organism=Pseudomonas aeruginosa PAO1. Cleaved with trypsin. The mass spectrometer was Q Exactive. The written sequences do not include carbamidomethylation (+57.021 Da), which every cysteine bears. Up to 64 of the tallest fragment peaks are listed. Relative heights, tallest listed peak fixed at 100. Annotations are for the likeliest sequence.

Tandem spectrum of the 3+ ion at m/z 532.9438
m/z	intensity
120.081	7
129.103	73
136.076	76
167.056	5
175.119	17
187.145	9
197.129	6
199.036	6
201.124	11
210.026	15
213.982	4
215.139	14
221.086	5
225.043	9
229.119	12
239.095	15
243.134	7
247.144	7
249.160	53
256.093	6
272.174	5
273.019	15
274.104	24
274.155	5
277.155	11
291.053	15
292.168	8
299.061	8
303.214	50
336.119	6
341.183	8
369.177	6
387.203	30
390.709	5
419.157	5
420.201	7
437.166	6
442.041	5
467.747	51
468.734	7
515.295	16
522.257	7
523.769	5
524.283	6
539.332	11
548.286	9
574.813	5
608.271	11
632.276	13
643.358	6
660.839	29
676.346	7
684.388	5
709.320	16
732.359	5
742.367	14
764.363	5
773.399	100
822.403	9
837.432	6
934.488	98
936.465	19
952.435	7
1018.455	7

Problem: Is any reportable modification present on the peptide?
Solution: The answer is no.

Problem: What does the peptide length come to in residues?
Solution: 14 residues long.

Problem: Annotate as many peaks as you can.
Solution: 934.49 [y8]; 136.08 [imm. Y]; 249.16 [a2]; 467.75 [y8^2+]; 303.21 [y2]; 660.84 [y12^2+]; 274.10 [int GDT]; 936.47 [b9-H2O]; 175.12 [y1]; 515.30 [y4]; 215.14 [int TI]; 742.37 [y13^2+]; 632.28 [int PGHQPD]; 277.16 [b2]; 187.15 [int TI-CO]; 341.18 [int PDK]; 468.73 [b9-H2O^2+]; 420.20 [int PGHQ]; 336.12 [int YGD]; 643.36 [y5]; 837.43 [y7]; 197.13 [int TI-H2O]; 437.17 [int YGDT]; 256.09 [int GDT-H2O]; 574.81 [y10^2+]; 390.71 [y6^2+]

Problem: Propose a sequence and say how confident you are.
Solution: IYGDTIPGHQPDKR
Est. probability: 0.99